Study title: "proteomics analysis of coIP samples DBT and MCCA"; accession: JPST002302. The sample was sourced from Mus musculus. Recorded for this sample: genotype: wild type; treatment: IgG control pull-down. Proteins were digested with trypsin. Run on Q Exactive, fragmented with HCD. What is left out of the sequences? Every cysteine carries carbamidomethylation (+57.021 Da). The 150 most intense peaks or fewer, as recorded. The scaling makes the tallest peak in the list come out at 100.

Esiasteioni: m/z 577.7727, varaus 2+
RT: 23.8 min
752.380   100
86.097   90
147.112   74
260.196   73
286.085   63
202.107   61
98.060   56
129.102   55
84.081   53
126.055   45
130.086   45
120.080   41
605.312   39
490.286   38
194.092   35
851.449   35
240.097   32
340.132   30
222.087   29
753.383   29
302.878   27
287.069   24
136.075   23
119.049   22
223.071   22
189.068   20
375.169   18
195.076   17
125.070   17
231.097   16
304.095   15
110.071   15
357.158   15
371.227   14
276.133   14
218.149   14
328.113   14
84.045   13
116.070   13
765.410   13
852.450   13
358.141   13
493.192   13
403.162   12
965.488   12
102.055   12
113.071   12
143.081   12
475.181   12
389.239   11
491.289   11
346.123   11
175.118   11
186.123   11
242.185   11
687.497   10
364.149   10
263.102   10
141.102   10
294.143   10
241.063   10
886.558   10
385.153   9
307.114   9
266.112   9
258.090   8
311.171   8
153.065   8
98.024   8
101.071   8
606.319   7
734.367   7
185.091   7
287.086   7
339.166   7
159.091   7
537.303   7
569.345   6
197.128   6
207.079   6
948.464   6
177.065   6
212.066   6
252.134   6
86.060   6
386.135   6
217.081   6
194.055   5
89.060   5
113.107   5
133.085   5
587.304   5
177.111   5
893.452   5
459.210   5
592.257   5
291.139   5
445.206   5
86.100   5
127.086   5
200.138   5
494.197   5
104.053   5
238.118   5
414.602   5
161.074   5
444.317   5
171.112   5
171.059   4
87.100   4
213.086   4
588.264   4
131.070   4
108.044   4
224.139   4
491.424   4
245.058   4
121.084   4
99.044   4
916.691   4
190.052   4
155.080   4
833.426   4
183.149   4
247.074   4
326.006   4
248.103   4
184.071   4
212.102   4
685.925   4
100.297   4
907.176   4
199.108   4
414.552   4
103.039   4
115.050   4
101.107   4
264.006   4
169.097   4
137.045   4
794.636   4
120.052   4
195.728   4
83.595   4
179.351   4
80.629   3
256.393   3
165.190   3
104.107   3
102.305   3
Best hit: [+42.0106]-M[+15.9949]NVFDTELK, probability 0.90
Calculated monoisotopic mass: 1153.5325 Da; Matched intensity: 54%; Cleavages seen: 8 of 8; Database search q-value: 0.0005; Protein match: Sarcoplasmic/endoplasmic reticulum calcium ATPase 2 (Atp2a2, O55143); Neutral mass: 1153.531 Da; Stretches of unproven order: none
What each peak is: immonium E-H2O at 84.045; immonium K-NH3 at 84.081; immonium L/I at 86.097; immonium L/I M+1 at 87.100; immonium K at 101.107; immonium E at 102.055; immonium M at 104.053; immonium F at 120.080; immonium F M+1 at 121.084; y(1)-H2O at 129.102; y(1)-NH3 at 130.086; y(1) at 147.112; b(1) at 190.052; internal-TE-H2O at 213.086; internal-DT at 217.081; internal-TE at 231.097; b(2)-CH4SO at 240.097; y(2)-H2O at 242.185; y(2) at 260.196; internal-FD at 263.102; b(2)-H2O at 286.085; b(2)-NH3 at 287.069; b(2)-H2O M+1 at 287.086; b(2) at 304.095; internal-DTE-H2O at 328.113; b(3)-CH4SO at 339.166; internal-DTE at 346.123; internal-FDT at 364.149; y(3)-H2O at 371.227; a(3) at 375.169; b(3)-H2O at 385.153; b(3)-NH3 at 386.135; y(3) at 389.239; b(3) at 403.162; internal-DTEL at 459.210; y(4) at 490.286; y(4) M+1 at 491.289; internal-FDTE at 493.192; internal-FDTE M+1 at 494.197; y(5)-H2O at 587.304; y(5) at 605.312; y(5) M+1 at 606.319; y(6)-H2O at 734.367; y(6) at 752.380; y(6) M+1 at 753.383; y(7) at 851.449; y(7) M+1 at 852.450; y(8)-NH3 at 948.464; y(8) at 965.488